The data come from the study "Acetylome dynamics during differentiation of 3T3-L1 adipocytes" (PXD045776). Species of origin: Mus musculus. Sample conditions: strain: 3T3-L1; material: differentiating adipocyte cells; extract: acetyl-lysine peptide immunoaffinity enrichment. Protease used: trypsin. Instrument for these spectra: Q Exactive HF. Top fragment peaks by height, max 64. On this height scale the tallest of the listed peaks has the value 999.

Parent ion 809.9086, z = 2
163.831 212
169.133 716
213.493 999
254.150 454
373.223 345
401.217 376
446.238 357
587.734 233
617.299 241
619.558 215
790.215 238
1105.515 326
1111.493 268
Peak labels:
446.238,y_4
617.299,y_6
1105.515,y_11
254.150,b_3
401.217,b_4
169.133,a_2
373.223,a_4
Peptide call: PVGFIGLGNM(ox)GNPMAK
Assignment confidence: 90%
Molecular formula: C71H115N19O20S2 | Monoisotopic mass: 1617.8007 Da | Backbone bonds with an ion: 5 of 15 | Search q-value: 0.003 | Organism: Mus musculus | Stretches of unproven order: P1-G3, G6-M10, G11-N12, P13-K16